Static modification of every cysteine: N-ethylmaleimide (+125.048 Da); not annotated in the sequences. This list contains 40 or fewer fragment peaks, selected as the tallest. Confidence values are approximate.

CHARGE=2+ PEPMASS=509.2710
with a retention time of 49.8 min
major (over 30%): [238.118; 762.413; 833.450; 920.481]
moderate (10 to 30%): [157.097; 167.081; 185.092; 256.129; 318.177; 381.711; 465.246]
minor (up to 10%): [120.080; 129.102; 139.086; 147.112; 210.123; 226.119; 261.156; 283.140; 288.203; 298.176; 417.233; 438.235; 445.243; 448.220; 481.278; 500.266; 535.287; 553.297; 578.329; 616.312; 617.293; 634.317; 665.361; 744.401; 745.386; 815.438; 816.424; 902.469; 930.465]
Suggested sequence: PSAPSLFGNK (prob. 99%)
Mods: none
Formula: C46H72N12O14
Calculated monoisotopic mass: 1016.5291 Da
Precursor mass error: -1.6 ppm
Bonds covered: 9 of 9
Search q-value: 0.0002
Observed mass: 1016.527 Da
Peptide ends: one end was not made by the enzyme
Order not fixed by the main ion series: none
Interpreted peaks:
120.080 imm(F)
129.102 y1-18
147.112 y1
157.097 a2
167.081 b2-18
185.092 b2
238.118 b3-18
256.129 b3
261.156 y2
298.176 internal PSL
318.177 y3
381.711 y7^2+
417.233 y8^2+
445.243 internal PSLF
448.220 y4-17
465.246 y4
500.266 prec-18^2+
535.287 b6-18
553.297 b6
578.329 y5
616.312 internal PSLFGN
665.361 y6
744.401 y7-18
745.386 y7-17
762.413 y7
815.438 y8-18
816.424 y8-17
833.450 y8
902.469 y9-18
920.481 y9

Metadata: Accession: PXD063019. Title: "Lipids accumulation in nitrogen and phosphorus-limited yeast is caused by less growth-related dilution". The study's record names Yarrowia lipolytica and Rhodotorula toruloides. Sample conditions: strain: IFO0880; material: cells; method: label-free data-dependent acquisition, Orbitrap Fusion Lumos. Proteins were cut into peptides with trypsin. The spectra were recorded with HCD fragmentation.